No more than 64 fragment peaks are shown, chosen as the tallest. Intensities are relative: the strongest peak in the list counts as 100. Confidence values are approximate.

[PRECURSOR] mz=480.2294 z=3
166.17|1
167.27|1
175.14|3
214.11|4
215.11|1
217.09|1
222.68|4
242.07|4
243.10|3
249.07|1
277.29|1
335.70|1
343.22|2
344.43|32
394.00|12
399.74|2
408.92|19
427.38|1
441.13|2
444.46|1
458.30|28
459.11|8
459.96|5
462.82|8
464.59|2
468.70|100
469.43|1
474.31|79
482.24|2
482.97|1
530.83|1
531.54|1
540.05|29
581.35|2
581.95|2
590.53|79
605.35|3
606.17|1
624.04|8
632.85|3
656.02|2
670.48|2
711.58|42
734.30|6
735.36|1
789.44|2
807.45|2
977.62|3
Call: QMTDFENELRR - 0.99
Elemental formula: C59H95N19O21S | Intensity explained: 62% | Neutral mass: 1437.666 Da
Marked peaks: {"590.53": "y9++", "474.31": "parent-H2O+++", "344.43": "y5++", "540.05": "y8++", "458.30": "b4-H2O+", "408.92": "y6++", "394.00": "y9+++", "624.04": "b10-H2O++", "459.11": "b4-H2O+ M+1", "734.30": "b6-H2O+", "222.68": "y3++", "242.07": "b2-H2O+", "175.14": "y1+", "605.35": "b5-H2O+", "632.85": "b10++", "482.24": "y7++", "581.35": "y9-H2O++", "656.02": "y10++", "735.36": "b6-H2O+ M+1"}

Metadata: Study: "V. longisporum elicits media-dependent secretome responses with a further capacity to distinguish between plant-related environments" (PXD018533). The sample was taken from Verticillium longisporum. Supernatant proteins precipitated with TCA/acetone, separated by 12% SDS-PAGE, lanes cut into ten slices, in-gel trypsin digestion; C18 PepMap nano-LC with LTQ Velos Pro MS/MS; Proteome Discoverer Sequest/Mascot search, spectral counting. Sample conditions: strain: Vl43; material: culture supernatant (exoproteome); medium: simulated xylem medium; time: 4 days in test medium after 4 days pre-culture. The protease used was trypsin. Instrument: LTQ Orbitrap Velos; fragmentation: CID. Fragment masses are of low resolution, good to about 0.5 m/z.